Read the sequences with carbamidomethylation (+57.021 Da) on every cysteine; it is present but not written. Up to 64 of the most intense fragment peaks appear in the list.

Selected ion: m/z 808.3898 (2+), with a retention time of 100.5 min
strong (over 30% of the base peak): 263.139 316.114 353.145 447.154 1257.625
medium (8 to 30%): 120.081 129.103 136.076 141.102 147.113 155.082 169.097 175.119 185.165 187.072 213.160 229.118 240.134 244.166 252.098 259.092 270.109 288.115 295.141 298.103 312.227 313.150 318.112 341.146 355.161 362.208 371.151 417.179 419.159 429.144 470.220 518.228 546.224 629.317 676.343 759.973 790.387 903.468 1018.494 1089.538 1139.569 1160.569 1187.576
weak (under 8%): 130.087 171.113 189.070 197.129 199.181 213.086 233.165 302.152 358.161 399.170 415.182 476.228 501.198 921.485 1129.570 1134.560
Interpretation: EGTAPAADLNSLWDR
Match confidence: 0.99
Molecular formula: C69H106N20O25
Error: +0.8 ppm
Intensity explained: 27%
Cleavages seen: 10 of 14
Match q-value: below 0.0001
Organism: Mus musculus
Stretches of unproven order: E1-G2, T3-A4, S11-L12, W13-D14
Annotated peaks: 175.119: y1; 476.228: y3; 676.343: y5; 790.387: y6; 903.468: y7; 1018.494: y8; 1089.538: y9; 1160.569: y10; 1257.625: y11; 629.317: y11++; 187.072: b2; 270.109: b3-H2O; 341.146: b4-H2O; 240.134: int. APA; 355.161: int. PAAD

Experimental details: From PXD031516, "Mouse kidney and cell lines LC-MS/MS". Source species: Mus musculus. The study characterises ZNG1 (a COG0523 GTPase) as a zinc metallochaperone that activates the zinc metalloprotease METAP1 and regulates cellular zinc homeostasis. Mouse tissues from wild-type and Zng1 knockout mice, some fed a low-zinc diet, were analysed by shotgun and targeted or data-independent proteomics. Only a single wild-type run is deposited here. Experimental condition: genotype: wild type. Peptides were produced with trypsin as the protease. Peptides were fragmented with HCD.